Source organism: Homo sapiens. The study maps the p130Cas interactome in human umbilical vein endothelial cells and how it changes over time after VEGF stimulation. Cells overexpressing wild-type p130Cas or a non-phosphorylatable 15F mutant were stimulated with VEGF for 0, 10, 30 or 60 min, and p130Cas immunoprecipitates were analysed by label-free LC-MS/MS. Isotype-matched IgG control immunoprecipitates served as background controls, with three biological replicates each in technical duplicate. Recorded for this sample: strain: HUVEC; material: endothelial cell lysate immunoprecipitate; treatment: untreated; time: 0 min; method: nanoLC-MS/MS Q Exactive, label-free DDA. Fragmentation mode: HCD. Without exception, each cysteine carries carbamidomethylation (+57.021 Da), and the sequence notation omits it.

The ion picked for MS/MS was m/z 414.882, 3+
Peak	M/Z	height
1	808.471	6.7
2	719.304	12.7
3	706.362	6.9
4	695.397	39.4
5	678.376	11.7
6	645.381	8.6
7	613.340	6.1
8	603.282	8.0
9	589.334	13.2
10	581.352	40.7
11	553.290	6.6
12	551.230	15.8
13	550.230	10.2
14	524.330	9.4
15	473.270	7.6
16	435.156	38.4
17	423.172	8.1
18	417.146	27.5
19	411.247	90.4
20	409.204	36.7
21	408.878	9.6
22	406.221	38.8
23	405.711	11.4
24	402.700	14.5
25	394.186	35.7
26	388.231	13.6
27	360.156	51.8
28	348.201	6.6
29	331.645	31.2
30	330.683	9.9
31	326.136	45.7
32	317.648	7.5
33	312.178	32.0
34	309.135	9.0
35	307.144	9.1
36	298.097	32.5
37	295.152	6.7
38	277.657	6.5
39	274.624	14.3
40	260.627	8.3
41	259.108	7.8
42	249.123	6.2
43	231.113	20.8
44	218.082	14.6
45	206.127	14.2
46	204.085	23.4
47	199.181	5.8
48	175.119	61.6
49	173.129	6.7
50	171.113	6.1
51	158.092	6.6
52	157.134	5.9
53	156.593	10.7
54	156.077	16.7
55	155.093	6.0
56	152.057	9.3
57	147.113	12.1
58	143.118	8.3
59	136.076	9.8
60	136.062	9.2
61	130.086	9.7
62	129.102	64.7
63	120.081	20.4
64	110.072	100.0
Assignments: 175.119 -> y_1 +R, 312.178 -> y_2 +H, 156.593 -> y_2 2+, 411.247 -> y_3 +V, 206.127 -> y_3 2+, 524.330 -> y_4 +I, 581.352 -> y_5 +G, 695.397 -> y_6 +N, 348.201 -> y_6 2+, 473.270 -> y_8 2+ +HL, 553.290 -> y_9 2+ +C, 298.097 -> b_2 +HC, 435.156 -> b_3 +H, 218.082 -> b_3 2+, 274.624 -> b_4 2+ +L, 331.645 -> b_5 2+ +N, 719.304 -> b_6 +G, 360.156 -> b_6 2+, 158.092 -> y_1-NH3, 295.152 -> y_2-NH3, 417.146 -> b_3-H2O, 408.878 -> prec-H2O 3+, 409.204 -> prec-NH3 3+, 143.118 -> internal GI-CO, 171.113 -> internal GI, 110.072 -> imm. H
Hits:
1) HCHLNGIVHR [0.99]
Formula: C52H83N21O13S
Taxon: Homo sapiens